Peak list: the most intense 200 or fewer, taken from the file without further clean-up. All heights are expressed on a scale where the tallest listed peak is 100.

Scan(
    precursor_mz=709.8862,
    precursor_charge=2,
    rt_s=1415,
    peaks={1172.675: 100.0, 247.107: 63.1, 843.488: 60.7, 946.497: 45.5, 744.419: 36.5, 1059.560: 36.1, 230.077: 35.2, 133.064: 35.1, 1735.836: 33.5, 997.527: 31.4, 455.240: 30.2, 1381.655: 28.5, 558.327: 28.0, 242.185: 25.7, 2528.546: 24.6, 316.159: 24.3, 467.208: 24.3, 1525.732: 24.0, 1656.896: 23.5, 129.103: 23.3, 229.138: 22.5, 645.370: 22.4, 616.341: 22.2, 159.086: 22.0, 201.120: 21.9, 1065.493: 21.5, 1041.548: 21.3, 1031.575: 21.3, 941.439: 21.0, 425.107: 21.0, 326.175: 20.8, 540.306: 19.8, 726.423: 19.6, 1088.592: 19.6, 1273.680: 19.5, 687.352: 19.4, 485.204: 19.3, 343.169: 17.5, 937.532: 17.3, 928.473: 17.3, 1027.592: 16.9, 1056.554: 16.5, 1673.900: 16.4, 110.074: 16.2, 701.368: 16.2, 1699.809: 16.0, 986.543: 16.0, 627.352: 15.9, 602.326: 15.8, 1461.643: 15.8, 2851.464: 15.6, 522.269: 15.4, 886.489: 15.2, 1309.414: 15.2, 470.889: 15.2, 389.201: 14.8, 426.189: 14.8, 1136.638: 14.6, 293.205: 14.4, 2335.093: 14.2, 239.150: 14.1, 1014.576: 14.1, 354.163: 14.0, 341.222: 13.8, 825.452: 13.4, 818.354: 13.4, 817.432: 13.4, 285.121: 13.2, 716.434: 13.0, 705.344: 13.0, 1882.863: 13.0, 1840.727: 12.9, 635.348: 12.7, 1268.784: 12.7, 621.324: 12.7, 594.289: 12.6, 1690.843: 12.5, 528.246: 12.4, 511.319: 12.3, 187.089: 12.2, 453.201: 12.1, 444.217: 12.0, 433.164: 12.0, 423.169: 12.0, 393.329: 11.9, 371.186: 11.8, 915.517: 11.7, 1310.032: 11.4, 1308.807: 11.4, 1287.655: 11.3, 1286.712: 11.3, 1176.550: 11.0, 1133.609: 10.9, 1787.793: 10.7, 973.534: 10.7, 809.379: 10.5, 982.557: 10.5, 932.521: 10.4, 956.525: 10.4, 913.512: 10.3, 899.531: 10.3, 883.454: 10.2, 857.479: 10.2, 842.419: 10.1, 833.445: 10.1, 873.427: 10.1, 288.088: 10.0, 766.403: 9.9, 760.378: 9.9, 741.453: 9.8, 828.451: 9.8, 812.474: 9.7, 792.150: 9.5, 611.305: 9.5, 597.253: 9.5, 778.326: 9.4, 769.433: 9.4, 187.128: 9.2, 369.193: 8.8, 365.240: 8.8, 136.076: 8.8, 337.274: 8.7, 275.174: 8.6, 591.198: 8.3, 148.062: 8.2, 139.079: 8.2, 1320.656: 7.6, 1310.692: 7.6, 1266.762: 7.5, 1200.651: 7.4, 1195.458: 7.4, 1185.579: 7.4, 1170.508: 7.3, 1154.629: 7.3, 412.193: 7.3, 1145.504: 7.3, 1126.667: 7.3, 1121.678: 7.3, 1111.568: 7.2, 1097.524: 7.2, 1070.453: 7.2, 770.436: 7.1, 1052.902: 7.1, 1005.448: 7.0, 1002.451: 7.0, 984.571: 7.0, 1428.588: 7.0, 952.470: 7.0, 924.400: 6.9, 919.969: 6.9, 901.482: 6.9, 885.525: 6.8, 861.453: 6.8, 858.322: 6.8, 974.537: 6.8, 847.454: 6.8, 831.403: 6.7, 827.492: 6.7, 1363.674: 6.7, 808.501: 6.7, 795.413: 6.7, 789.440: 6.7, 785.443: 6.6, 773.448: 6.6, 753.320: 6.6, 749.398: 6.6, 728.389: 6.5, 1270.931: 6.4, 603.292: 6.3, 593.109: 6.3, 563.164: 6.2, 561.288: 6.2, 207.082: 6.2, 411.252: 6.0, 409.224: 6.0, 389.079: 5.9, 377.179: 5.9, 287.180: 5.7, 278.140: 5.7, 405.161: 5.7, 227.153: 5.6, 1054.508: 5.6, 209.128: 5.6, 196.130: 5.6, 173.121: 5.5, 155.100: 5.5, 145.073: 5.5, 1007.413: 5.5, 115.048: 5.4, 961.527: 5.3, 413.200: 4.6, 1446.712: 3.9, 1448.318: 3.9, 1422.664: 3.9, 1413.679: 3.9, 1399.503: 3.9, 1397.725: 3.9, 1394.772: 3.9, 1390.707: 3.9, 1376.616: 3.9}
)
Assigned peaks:
247.107: y2
861.453: y8
242.185: b2
558.327: b6
744.419: b8
843.488: b9
946.497: b10
1172.675: b12
1286.712: b13
230.077: y2-17
1287.655: y13-18
540.306: b6-18
627.352: b7-18
726.423: b8-18
928.473: b10-18
635.348: b13-17(2+)
701.368: precursor-17(2+)
Peptide call: LKSGTASVVCLLNN (high)
Elemental formula: C60H107N17O20S; Calculated mass: 1417.7599 Da; Precursor mass error: -1.4 ppm; Order taken from the database: L1-K2, S3-A6, S7-V8

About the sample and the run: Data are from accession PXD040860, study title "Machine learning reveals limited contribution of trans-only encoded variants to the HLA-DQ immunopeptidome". The sample is from Homo sapiens. Sample details: run type: fraction series; strain: IHW09052; material: HLA-homozygous B lymphoblastoid cells; medium: RPMI with 15% fetal bovine serum and sodium pyruvate; extract: HLA-DQ-bound peptides (SPVL3 antibody affinity eluate); fraction: RP-HPLC fraction 22. Protease treatment was omitted before the peptides were measured. The spectra were recorded on TripleTOF 5600.